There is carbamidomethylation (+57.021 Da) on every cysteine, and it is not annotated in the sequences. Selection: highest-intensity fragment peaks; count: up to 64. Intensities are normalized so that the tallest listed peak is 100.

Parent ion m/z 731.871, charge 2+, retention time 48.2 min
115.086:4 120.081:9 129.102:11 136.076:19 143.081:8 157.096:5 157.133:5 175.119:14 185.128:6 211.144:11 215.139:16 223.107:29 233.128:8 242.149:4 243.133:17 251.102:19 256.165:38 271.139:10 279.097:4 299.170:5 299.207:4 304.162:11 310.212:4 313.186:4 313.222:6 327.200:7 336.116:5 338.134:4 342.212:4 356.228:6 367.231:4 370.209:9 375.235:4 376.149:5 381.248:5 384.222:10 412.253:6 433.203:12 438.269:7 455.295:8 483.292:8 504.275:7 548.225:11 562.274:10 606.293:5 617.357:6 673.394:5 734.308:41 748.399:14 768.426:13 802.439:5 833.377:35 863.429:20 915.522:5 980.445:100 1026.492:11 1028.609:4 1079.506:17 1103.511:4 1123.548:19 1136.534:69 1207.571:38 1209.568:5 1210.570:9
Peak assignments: y1 +R 175.119; y2 +E 304.162; y3 +E 433.203; y4 +D 548.225; y5 +W 734.308; y6 +V 833.377; y7 +F 980.445; y8 +V 1079.506; y9 +G 1136.534; y10 +A 1207.571; b2 +AA 143.081; b3 +L 256.165; b4 +A 327.200; b5 +G 384.222; b6 +V 483.292; a2 115.086; a4 299.207; a5 356.228; a6 455.295; int GV-CO 129.102; int GV 157.096; int AL-CO 157.133; int AL 185.128; int LAG 242.149; int ALAG 313.186; immonium F 120.081
Plausible peptides: {"AALAGVFVWDEER": 0.99}
PTMs: none | Calculated mass: 1461.7252 Da | Intensity explained: 58% | Bond coverage: 11 of 12 | Taxon: Homo sapiens | Measured neutral mass: 1461.727 Da

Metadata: The sample was sourced from Homo sapiens. Note that fragmentation was by HCD.